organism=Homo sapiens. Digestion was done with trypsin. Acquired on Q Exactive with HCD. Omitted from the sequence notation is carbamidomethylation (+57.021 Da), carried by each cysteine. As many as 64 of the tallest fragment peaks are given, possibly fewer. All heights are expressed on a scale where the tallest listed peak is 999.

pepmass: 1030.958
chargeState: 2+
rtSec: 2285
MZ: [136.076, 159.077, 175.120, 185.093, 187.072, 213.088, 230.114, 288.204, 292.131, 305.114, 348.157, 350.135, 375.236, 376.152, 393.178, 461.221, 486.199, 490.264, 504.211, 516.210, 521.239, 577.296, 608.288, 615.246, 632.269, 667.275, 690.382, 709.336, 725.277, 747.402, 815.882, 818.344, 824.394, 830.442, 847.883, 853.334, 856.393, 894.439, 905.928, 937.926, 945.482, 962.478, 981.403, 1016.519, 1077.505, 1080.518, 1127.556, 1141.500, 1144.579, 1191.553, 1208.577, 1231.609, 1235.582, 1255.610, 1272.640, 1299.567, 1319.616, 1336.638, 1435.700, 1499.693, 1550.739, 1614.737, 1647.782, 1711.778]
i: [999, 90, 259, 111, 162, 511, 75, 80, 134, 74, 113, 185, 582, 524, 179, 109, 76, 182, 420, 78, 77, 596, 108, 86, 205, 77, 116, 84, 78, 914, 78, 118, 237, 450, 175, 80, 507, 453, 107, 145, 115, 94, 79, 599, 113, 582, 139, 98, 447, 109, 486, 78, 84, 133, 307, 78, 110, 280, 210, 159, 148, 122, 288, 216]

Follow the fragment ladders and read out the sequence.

The neutral mass is 2059.901 Da for the 2+ precursor at m/z 1030.958.

The y ions, taken from the C-terminus, build up from water plus a proton (19.018):
y1 175.120: +156.102 = R
y2 288.204: +113.084 = L/I
y3 375.236: +87.032 = S
y4 490.264: +115.028 = D
y5 577.296: +87.032 = S
y6 690.382: +113.086 = L/I
y7 747.402: +57.020 = G
y8 894.439: +147.037 = M(+15.99)
y9 1080.518: +186.079 = W
y10 1208.577: +128.059 = Q
y11 1336.638: +128.061 = Q
y12 1499.693: +163.055 = Y
y13 1614.737: +115.044 = D
y14 1711.778: +97.041 = P
Final y -> MH+: 349.13 = perhaps W + Y (order unknown)

b ions read from the N-terminal end; the starting point is a proton (1.007):
b(n) 187.072: +186.065 = perhaps W, or A + D, or E + G (order unknown)
b(n) 350.135: +163.063 = Y
b(n) 725.277: +375.142 = a gap that this step does not resolve
b(n) 853.334: +128.057 = Q
b(n) 981.403: +128.069 = Q

What the steps support is [gap 186.065]YPDYQQWM(+15.99)GLSDSLR; they leave the rest open. L stands for leucine or isoleucine, which have the same mass.

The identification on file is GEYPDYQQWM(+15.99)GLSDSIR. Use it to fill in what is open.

GE accounts for the 186.065 gap (calc. 186.064).
The whole peptide comes to 2059.895 Da, against 2059.901 measured.

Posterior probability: 0.99
Marked peaks:
  175.120 y1
  288.204 y2
  375.236 y3
  490.264 y4
  577.296 y5
  690.382 y6
  747.402 y7
  894.439 y8
  1080.518 y9
  1208.577 y10
  1336.638 y11
  1499.693 y12
  1614.737 y13
  1711.778 y14
  856.393 y14²⁺
  937.926 y15²⁺
  187.072 b2
  350.135 b3
  725.277 b6
  853.334 b7
  981.403 b8
  830.442 y8-CH4SO
  1016.519 y9-CH4SO
  1144.579 y10-CH4SO
  1191.553 y10-NH3
  1272.640 y11-CH4SO
  1319.616 y11-NH3
  1435.700 y12-CH4SO
  1647.782 y14-CH4SO
  824.394 y14-CH4SO²⁺
  847.883 y14-NH3²⁺
  905.928 y15-CH4SO²⁺
  159.077 a2
  185.093 int(PD-CO)
  213.088 int(PD)
  292.131 int(YQ)
  376.152 int(YPD)
  504.211 int(PDYQ)
  632.269 int(PDYQQ)
  818.344 int(PDYQQW)
  136.076 imm Y
Likely interfering peptide: YRLPSNVDQSALSCSLSADGM(+15.99)LTFCGPK (3+), giving y4 461.221, y5 608.288, y6 709.336, b8 945.482, y10 1141.500, b11 1231.609, y12 1299.567